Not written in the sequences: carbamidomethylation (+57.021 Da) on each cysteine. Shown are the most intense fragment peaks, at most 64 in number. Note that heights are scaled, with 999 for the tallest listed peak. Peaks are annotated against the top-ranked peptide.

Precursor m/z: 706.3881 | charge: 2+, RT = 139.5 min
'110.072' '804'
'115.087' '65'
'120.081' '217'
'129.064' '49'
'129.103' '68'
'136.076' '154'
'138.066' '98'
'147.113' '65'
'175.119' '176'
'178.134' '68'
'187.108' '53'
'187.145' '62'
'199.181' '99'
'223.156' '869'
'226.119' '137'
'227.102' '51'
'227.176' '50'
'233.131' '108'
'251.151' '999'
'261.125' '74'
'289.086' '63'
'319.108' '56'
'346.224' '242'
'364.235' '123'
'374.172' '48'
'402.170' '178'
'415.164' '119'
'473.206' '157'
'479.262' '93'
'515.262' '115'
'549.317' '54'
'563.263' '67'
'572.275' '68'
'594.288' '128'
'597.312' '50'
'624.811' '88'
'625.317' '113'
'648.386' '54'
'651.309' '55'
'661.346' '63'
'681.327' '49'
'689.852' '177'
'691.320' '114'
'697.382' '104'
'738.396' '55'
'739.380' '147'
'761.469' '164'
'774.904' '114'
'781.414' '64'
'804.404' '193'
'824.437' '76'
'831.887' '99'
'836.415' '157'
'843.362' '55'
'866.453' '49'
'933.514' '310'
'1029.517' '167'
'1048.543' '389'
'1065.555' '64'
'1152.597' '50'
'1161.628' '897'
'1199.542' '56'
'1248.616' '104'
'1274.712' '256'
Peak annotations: 175.119 y1 +R | 549.317 y4 +LFN | 648.386 y5 +V | 761.469 y6 +I | 933.514 y8 +GD | 1048.543 y9 +D | 1161.628 y10 +I | 1274.712 y11 +L | 251.151 b2 +HL | 364.235 b3 +I | 479.262 b4 +D | 651.309 b6 +GD | 346.224 b3-18 | 223.156 a2 | 697.382 parent-18^2 | 199.181 int LI-28 | 227.176 int LI | 110.072 immonium H | 120.081 immonium F
Best hit: HLIDGDIVLFNR (prob. 99%)
PTMs: none
Theoretical neutral mass: 1410.7619 Da
Explained intensity: 59%
Bonds covered: 8 of 11
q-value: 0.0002
Protein match: DNA-directed RNA polymerase III subunit RPC1 (POLR3A, Q5ZL98)
Species: Gallus gallus
Stretches of unproven order: G5-D6, L9-N11

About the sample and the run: The sample: organism: Gallus gallus; fraction: high-pH fraction 7. Proteins were proteolysed with trypsin. The instrument was Q Exactive, and the fragmentation method was HCD.